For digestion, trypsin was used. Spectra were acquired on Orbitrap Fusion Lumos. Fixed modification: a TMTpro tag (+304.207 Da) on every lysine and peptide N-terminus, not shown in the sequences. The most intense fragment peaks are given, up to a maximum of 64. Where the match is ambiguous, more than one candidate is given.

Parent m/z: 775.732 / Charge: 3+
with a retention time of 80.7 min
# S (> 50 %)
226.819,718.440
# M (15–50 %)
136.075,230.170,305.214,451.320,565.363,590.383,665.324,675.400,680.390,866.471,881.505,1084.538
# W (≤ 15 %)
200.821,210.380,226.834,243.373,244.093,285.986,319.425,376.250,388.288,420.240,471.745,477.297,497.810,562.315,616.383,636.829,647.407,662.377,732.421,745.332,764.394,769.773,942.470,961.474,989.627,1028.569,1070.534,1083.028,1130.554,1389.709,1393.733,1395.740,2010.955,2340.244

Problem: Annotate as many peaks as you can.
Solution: {"y(1)": 451.320, "y(2)": 565.363, "y(3)": 680.390, "y(4)": 866.471, "b(1)": 376.250, "b(2)": 477.297, "b(3)": 590.383, "b(4)": 718.440, "b(5)": 881.505, "b(6)": 1028.569, "y(3)-H2O": 662.377, "imm Y": 136.075, "intact tag": 305.214}

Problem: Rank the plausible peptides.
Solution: ATIQYFNEGMWDNK - very high

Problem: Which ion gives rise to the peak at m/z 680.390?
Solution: The signal at m/z 680.390 is annotated y(3): the last 3 residues (DNK), charge 1+.

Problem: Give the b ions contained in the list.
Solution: b1, b2, b3, b4, b5 and b6.

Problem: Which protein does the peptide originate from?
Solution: Putative sulfatase (Bd2884, Q6MJ97), residues 631 to 644.

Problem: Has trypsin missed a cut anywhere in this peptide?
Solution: Missed cleavages: none.